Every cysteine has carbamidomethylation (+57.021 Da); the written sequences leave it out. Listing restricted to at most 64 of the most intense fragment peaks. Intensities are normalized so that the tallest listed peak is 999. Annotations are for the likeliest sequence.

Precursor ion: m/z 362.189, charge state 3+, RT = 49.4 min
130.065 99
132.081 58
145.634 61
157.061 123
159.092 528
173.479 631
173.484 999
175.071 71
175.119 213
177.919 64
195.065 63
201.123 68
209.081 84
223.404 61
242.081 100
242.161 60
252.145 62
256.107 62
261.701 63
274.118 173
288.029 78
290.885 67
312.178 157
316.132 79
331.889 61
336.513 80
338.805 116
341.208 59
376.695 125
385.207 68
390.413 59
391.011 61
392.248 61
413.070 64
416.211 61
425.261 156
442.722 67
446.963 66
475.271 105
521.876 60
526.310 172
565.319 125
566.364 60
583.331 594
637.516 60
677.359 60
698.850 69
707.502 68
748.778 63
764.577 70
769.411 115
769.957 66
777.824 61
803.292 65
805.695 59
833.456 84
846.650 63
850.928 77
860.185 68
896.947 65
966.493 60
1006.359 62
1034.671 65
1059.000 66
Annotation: 175.119 is y1 +R, 312.178 is y2 +H, 425.261 is y3 +I, 526.310 is y4 +T, 583.331 is y5 +G, 769.411 is y6 +W, 385.207 is y6²⁺, 442.722 is y7²⁺ +D, 201.123 is b2 +LS, 565.319 is y5-H2O, 376.695 is y6-NH3²⁺, 159.092 is Imm-W
Match: LSDWGTIHR
Probability correct: 99%
Chemical formula: C48H73N15O14 | Calculated mass: 1083.5461 Da | Matched intensity: 31% | Bonds covered: 7 of 8 | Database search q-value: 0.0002

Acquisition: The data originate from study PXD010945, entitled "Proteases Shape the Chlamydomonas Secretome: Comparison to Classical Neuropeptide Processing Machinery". Sample origin: Chlamydomonas reinhardtii. Sample details: material: soluble secretome of mating gametes; extract: SDS-PAGE gel slice, tryptic digest. Digestion: trypsin. For these measurements the instrument was Orbitrap Fusion and fragmentation was done by HCD.